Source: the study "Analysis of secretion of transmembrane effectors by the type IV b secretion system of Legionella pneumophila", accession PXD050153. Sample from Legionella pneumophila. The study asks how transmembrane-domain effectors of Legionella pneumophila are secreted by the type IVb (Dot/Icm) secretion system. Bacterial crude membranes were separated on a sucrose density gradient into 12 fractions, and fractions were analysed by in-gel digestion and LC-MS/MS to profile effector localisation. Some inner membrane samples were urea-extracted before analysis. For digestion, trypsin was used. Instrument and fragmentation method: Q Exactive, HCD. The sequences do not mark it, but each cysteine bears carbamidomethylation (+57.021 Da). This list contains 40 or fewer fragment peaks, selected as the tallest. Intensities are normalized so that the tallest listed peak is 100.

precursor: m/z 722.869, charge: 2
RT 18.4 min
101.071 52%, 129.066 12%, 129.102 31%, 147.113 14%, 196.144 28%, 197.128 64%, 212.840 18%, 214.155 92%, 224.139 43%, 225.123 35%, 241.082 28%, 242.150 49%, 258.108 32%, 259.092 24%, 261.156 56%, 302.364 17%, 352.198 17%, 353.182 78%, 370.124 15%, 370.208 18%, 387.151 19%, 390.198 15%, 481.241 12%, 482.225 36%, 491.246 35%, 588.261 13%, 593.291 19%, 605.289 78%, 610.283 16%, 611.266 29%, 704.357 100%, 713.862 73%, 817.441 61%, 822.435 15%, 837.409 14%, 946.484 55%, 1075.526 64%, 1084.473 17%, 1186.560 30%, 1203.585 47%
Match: QLQEEIVNTENK 0.99
Mods: none
Elemental formula: C60H101N17O24
Monoisotopic mass: 1443.7205 Da
Bond coverage: 10 of 11
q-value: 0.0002
Precursor neutral mass: 1443.723 Da
Specificity: one end was not made by the enzyme
Identified fragments:
ion	m/z
y6	704.357
a2	214.155
b3-NH3	353.182
y5	605.289
precursor-H2O 2+	713.862
y9	1075.526
y7	817.441
y2	261.156
y8	946.484
a1	101.071
b2	242.150
y10	1203.585
b2-H2O	224.139
b4-NH3	482.225
b2-NH3	225.123
y4	491.246
int QE	258.108
y1-H2O	129.102
y10-NH3	1186.560
b5-NH3	611.266
int EE-H2O	241.082
int EE	259.092
int QEE	387.151
y10-H2O 2+	593.291
b3	370.208
b3-H2O	352.198
b5-H2O	610.283
y3	390.198
b7-H2O	822.435
y1	147.113
y5-NH3	588.261
b4-H2O	481.241